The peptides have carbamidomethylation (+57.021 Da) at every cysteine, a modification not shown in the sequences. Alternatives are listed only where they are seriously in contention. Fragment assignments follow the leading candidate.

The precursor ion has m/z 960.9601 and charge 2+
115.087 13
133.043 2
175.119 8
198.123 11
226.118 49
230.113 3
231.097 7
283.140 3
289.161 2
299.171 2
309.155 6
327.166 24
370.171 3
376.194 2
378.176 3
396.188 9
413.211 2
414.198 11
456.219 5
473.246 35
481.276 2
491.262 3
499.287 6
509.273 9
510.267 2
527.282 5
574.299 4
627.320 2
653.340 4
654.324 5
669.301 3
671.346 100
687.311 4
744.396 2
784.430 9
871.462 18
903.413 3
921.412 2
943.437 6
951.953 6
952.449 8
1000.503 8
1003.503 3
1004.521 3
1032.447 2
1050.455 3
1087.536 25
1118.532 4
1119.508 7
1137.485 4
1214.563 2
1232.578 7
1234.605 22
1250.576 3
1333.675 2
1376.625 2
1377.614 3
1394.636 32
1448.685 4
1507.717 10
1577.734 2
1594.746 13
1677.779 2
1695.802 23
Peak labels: 175.119 y1 | 289.161 y2 | 376.194 y3 | 473.246 y4 | 574.299 y5 | 671.346 y6 | 784.430 y7 | 871.462 y8 | 1000.503 y9 | 1087.536 y10 | 1234.605 y11 | 1394.636 y12 | 1507.717 y13 | 1594.746 y14 | 1695.802 y15 | 226.118 b2 | 327.166 b3 | 414.198 b4 | 527.282 b5 | 687.311 b6 | 921.412 b8 | 1050.455 b9 | 1137.485 b10 | 1250.576 b11 | 456.219 y4-NH3 | 653.340 y6-H2O | 654.324 y6-NH3 | 1376.625 y12-H2O | 1377.614 y12-NH3 | 1577.734 y14-NH3 | 1677.779 y15-H2O | 309.155 b3-H2O | 396.188 b4-H2O | 509.273 b5-H2O | 669.301 b6-H2O | 1032.447 b9-H2O | 198.123 a2 | 299.171 a3 | 499.287 a5 | 951.953 p-H2O++ | 952.449 p-NH3++ | 230.113 internal QT | 133.043 imm. C(cam)
Candidate: PQTSLCFSESIPTPSNR 99%
Mods: only the fixed ones
Formula: C81H129N23O29S
Theoretical neutral mass: 1919.9047 Da
Share of listed intensity explained: 86%
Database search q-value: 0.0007
Measured neutral mass: 1919.906 Da
Cleavage: one end was not made by the enzyme

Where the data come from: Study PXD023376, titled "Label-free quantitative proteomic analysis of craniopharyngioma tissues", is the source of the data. Sampled organism(s): Homo sapiens. Experimental condition: material: tumor tissue; clinical group: adamantinomatous craniopharyngioma. The proteins underwent trypsin digestion. Fragmentation: HCD; instrument: Q Exactive Plus.